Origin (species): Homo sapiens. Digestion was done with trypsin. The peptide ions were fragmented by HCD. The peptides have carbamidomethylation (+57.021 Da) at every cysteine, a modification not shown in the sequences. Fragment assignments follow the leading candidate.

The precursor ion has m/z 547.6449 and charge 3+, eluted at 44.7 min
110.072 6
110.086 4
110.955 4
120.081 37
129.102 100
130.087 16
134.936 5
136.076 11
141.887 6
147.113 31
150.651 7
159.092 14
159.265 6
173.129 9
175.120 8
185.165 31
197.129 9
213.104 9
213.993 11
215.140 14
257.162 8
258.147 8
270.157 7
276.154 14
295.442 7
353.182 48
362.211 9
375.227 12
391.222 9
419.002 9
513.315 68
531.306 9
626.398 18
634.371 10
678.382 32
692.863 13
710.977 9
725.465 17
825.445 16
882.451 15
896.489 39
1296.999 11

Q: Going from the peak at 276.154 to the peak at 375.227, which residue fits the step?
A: The separation is 99.073, consistent with valine (V) at residue mass 99.068.

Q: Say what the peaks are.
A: 147.11 = y1 | 276.15 = y2 | 375.23 = y3 | 531.31 = y5 | 678.38 = y6 | 825.45 = y7 | 896.49 = y8 | 692.86 = y12^2+ | 129.10 = b2^2+ | 130.09 = y1-17 | 258.15 = y2-18 | 120.08 = immonium F | 159.09 = immonium W

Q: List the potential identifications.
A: {"KKSSWKAFFGVVEK": "99%"}

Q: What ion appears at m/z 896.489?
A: m/z 896.489 is due to y8, that is, the last 8 residues (AFFGVVEK), charge 1+.

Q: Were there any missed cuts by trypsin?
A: The missed-cleavage count is 3, with no cut after K1, K2 and K6.

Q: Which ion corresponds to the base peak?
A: The ion at m/z 129.102 is b2^2+, corresponding to the first 2 residues (KK), charge 2+.

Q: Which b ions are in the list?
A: b2.